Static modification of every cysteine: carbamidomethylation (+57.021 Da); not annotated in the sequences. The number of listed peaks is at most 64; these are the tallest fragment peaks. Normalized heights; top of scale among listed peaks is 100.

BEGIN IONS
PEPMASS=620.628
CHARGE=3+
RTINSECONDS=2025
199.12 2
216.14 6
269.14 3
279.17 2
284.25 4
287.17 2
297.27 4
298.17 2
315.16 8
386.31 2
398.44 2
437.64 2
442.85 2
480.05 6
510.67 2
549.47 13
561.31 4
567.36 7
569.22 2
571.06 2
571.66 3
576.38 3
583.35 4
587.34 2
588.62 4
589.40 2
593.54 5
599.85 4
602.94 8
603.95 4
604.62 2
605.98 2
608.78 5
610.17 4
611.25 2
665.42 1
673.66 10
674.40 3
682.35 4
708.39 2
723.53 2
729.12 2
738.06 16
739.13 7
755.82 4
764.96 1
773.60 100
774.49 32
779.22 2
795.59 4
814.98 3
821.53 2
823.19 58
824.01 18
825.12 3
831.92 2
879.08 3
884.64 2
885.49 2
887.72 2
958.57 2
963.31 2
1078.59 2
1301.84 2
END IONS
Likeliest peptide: NTVAECNIYLDPHSAR (confident)
Bonds covered: 9 of 15; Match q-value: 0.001; Protein match: Inosineuridine preferring nucleoside hydrolase family protein (ACA1_101060, L8GG65); Residues: 195-210; Precursor neutral mass: 1858.862 Da; Termini: one end was not made by the enzyme
Ions assigned:
216.14 → b2
284.25 → y5++
297.27 → b3-H2O
442.85 → b8-H2O++
480.05 → y8++
567.36 → y5
593.54 → y10++
673.66 → y11++
682.35 → y6
738.06 → y12++
773.60 → y13++
795.59 → y7
823.19 → y14++

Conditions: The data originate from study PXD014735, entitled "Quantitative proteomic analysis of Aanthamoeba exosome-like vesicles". In terms of species, the sample is from Acanthamoeba castellanii. The sample: strain: ATCC 30010; material: extracellular vesicles from culture supernatant; medium: PYG medium (proteose peptone yeast extract glucose); extract: exosome-like vesicle protein, trypsin digest, desalted. Digested with trypsin. Precursors were fragmented using CID; instrument: LTQ Orbitrap. MS2 resolution: low (0.5 m/z tolerance).